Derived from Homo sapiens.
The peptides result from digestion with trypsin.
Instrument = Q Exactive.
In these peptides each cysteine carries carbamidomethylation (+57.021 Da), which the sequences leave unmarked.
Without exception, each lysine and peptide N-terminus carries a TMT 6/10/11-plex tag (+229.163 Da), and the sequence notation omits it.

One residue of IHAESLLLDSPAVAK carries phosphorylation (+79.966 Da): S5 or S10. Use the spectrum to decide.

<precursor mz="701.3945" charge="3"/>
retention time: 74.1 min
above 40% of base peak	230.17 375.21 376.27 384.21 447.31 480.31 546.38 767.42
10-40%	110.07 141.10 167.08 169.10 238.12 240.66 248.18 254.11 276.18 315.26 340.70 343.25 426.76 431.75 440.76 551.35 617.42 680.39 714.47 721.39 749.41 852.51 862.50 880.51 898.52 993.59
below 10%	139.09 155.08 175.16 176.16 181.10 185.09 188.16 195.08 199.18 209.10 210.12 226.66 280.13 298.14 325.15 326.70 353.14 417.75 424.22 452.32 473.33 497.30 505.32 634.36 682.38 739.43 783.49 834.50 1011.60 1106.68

The residue carrying it is S10: IHAESLLLDS(+79.97)PAVAK. A fit to b5++ at 384.21, b6 at 880.51 and b7 at 993.59 is obtained with S10 and not with S5.

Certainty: 99%
Ions assigned:
110.07: immonium H
141.10: int PA-CO
169.10: int PA
209.10: int HA
230.17: whole tag
240.66: b2++
276.18: b3++
315.26: a1
340.70: b4++
343.25: b1
375.21: b5-H2O++
376.27: y1
384.21: b5++
431.75: b6-H2O++
440.76: b6++
447.31: y2
452.32: a2
480.31: b2
497.30: b7++
546.38: y3
551.35: b3
617.42: y4
680.39: b4
714.47: y5
739.43: a5
749.41: b5-H2O
767.42: b5
783.49: y6-H3PO4
852.51: a6
862.50: b6-H2O
880.51: b6
898.52: y7-H3PO4
993.59: b7
1011.60: y8-H3PO4
1106.68: b8